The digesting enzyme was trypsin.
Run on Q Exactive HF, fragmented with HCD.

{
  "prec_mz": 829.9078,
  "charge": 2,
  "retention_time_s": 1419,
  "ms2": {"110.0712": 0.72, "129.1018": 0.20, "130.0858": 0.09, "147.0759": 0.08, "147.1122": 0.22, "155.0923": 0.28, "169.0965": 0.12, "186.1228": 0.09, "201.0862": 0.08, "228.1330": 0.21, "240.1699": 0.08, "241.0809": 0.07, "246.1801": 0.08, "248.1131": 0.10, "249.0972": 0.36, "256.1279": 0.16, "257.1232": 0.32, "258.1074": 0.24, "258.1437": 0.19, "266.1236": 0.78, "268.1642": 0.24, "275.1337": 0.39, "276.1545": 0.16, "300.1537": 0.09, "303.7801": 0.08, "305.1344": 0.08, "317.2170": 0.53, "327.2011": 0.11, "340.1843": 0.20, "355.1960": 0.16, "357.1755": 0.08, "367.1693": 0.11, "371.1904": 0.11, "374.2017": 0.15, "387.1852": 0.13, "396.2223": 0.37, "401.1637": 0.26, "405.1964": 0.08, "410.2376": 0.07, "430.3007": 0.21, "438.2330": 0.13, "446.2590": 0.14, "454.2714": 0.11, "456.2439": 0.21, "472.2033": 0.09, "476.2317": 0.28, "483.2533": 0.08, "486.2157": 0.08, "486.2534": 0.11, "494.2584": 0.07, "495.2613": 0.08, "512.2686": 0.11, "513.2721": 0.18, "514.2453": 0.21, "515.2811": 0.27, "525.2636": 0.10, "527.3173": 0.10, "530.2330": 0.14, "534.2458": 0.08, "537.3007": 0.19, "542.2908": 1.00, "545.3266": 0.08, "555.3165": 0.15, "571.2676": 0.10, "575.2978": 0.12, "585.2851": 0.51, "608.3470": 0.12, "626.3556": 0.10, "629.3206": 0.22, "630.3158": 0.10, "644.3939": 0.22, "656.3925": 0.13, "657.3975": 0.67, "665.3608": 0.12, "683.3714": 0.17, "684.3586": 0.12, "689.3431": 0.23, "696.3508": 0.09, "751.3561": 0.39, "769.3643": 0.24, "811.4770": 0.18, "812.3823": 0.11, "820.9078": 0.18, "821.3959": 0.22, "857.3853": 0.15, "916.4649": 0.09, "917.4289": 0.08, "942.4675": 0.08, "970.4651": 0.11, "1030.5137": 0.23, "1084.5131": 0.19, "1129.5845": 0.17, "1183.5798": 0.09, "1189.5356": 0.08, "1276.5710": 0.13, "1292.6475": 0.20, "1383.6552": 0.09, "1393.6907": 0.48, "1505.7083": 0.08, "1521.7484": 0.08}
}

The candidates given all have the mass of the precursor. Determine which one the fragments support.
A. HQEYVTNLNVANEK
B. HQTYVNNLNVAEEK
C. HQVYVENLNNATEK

HQTYVNNLNVAEEK, labeled B. The b and y ions that match come to 6 for A, 20 for B and 6 for C.

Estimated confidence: very high
Peak labels: 147.1122 y1; 276.1545 y2; 405.1964 y3; 476.2317 y4; 575.2978 y5; 689.3431 y6; 916.4649 y8; 1030.5137 y9; 1129.5845 y10; 1292.6475 y11; 1393.6907 y12; 1521.7484 y13; 266.1236 b2; 367.1693 b3; 530.2330 b4; 857.3853 b7; 970.4651 b8; 1084.5131 b9; 1183.5798 b10; 1383.6552 b12; 129.1018 y1-H2O; 130.0858 y1-NH3; 258.1437 y2-H2O; 387.1852 y3-H2O; 248.1131 b2-H2O; 249.0972 b2-NH3; 534.2458 b9-NH3++; 820.9078 precursor-H2O++; 821.3959 precursor-NH3++; 300.1537 int(VAE); 327.2011 int(LNV); 110.0712 Imm-H